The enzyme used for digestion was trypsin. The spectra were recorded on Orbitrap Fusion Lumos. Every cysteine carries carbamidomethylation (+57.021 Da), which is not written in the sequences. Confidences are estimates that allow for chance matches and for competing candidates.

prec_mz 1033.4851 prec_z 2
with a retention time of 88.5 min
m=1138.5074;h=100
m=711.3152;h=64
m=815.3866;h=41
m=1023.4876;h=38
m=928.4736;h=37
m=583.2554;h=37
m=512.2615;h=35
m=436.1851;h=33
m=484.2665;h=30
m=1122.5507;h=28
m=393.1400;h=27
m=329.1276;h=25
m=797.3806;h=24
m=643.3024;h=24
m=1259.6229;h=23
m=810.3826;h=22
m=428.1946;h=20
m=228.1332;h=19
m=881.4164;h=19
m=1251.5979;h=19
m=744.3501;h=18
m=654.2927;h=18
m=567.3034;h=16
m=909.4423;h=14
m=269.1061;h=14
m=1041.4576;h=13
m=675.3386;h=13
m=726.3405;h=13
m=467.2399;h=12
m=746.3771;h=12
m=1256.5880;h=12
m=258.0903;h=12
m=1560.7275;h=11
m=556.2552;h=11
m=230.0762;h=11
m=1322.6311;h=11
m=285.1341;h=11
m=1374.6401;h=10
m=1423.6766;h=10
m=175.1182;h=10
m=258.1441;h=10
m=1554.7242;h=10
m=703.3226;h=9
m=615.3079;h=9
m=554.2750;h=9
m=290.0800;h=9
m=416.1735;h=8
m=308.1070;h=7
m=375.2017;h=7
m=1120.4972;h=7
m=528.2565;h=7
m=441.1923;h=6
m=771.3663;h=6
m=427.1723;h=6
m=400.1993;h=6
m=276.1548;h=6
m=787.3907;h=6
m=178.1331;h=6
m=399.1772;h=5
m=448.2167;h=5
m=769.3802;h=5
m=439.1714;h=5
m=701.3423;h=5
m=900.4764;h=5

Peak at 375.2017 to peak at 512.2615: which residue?
The interval measures 137.0598 and matches histidine (H), residue mass 137.0589.

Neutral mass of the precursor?
Neutral mass = 2 × (m/z − 1.00728) = 2064.956 Da.

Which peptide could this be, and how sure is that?
LNFHMTALPCAVGAFCEK [99%]

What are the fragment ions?
228.1332,b2
258.0903,internal PC
258.1441,y2-H2O
269.1061,internal HM
276.1548,y2
285.1341,internal FH
290.0800,internal CE
308.1070,internal FC
329.1276,internal PCA
375.2017,b3
399.1772,internal NFH
416.1735,internal FHM
428.1946,internal PCAV
436.1851,y3
441.1923,internal HMTA
484.2665,a4
512.2615,b4
556.2552,internal PCAVGA
583.2554,y4
615.3079,a5
643.3024,b5
654.2927,y5
703.3226,y13-H2O²⁺
711.3152,y6
726.3405,b6-H2O
744.3501,b6
787.3907,a7
797.3806,b7-H2O
810.3826,y7
815.3866,b7
881.4164,y8
900.4764,a8
928.4736,b8
1041.4576,y9
1120.4972,y10-H2O
1138.5074,y10
1251.5979,y11
1256.5880,b11
1322.6311,y12
1423.6766,y13
1554.7242,y14